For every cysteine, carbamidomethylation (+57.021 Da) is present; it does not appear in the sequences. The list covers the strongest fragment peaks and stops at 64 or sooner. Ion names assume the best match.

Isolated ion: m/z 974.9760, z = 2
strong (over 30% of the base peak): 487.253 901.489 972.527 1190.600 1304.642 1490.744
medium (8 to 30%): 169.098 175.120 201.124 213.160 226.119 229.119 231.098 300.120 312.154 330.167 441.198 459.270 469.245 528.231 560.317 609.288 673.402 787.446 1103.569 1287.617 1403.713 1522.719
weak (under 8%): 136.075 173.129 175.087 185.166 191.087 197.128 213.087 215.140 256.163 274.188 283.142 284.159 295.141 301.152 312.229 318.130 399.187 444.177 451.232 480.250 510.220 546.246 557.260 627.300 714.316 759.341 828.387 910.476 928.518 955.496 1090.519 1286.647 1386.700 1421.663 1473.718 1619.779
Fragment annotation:
m/z 175.120: y1
m/z 197.128: int. LT-H2O
m/z 201.124: a2
m/z 213.087: int. TE-H2O
m/z 215.140: int. LT
m/z 229.119: b2
m/z 231.098: int. TE
m/z 274.188: y2
m/z 283.142: int. SVN-H2O
m/z 300.120: int. TES-H2O
m/z 301.152: int. SVN
m/z 312.154: b3-H2O
m/z 318.130: int. TES
m/z 330.167: b3
m/z 441.198: b4-H2O
m/z 459.270: y4
m/z 528.231: b5-H2O
m/z 546.246: b5
m/z 560.317: y5
m/z 627.300: b6-H2O
m/z 673.402: y6
m/z 787.446: y7
m/z 901.489: y8
m/z 955.496: y9-NH3
m/z 972.527: y9
m/z 1103.569: y10
m/z 1190.600: y11
m/z 1287.617: y12-NH3
m/z 1304.642: y12
m/z 1403.713: y13
m/z 1473.718: y14-NH3
m/z 1490.744: y14
m/z 1619.779: y15
Peptide call: DLTESVNSMANNLTGQVR [high]
Modifications: none | Theoretical neutral mass: 1947.9320 Da | Precursor error: +2.8 ppm | Bond coverage: 15 of 17 | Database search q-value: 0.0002 | Observed mass: 1947.937 Da | Stretches of unproven order: D1-L2, G15-Q16

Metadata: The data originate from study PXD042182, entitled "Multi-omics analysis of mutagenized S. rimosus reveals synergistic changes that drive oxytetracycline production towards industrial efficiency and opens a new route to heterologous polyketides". The sample derives from Streptomyces rimosus subsp. rimosus. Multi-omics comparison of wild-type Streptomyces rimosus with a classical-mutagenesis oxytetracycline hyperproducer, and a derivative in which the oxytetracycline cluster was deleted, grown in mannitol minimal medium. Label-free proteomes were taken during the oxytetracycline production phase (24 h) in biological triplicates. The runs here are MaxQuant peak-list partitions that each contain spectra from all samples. Sample conditions: material: cells. The sample was digested using trypsin. For these measurements the instrument was Q Exactive HF. Peaks come from MaxQuant's processed lists, in which most multiply charged fragments are given as 1+.